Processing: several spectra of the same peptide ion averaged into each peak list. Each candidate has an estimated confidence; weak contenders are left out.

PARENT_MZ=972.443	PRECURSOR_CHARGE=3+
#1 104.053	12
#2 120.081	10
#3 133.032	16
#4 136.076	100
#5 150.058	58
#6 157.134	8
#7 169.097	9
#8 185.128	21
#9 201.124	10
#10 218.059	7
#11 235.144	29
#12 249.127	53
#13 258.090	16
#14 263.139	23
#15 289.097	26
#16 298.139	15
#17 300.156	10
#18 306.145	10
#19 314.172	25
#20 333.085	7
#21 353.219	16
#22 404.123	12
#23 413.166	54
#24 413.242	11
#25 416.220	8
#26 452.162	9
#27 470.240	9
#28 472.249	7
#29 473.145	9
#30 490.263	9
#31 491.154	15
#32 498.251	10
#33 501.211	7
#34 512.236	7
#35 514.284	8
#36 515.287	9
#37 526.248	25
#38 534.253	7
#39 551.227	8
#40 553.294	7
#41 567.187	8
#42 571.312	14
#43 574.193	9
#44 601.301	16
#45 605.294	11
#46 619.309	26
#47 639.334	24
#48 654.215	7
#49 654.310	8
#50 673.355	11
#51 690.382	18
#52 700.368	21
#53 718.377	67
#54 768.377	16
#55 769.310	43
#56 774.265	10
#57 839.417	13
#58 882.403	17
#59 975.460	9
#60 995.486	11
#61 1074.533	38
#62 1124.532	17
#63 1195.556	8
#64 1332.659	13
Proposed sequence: LAEVTGFPC(+57.02)VPAEDLIEATSDC(+57.02)GAYVM - very likely, 90%
Modifications: carbamidomethylation on C9 and carbamidomethylation on C22
Chemical formula: C126H195N29O44S3
Theoretical neutral mass: 2914.3075 Da
Cleavages seen: 10 of 26
Protein: Aspartate ammonia-lyase (aspA, P0AC38)
Taxon: Escherichia coli
Annotation: immonium M at 104.053, immonium F at 120.081, immonium Y at 136.076, y1 at 150.058, a2 at 157.134, PA internal at 169.097, b2 at 185.128, VT internal at 201.124, C(+57.02)G internal at 218.059, YV-CO internal at 235.144, y2 at 249.127, PC(+57.02) internal at 258.090, YV internal at 263.139, C(+57.02)GA internal at 289.097, PAE internal at 298.139, AEV internal at 300.156, TGF internal at 306.145, b3 at 314.172, DC(+57.02)G internal at 333.085, DC(+57.02)GA internal at 404.123, PAED internal at 413.166, b4 at 413.242, C(+57.02)GAY internal at 452.162, b5 at 514.284, PAEDL internal at 526.248, b6-H2O at 553.294, b6 at 571.312, PAEDLI internal at 639.334, a7 at 690.382, b7-H2O at 700.368, b7 at 718.377, b9 at 975.460, b10 at 1074.533

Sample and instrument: Species sampled: Escherichia coli. Fragmented using HCD.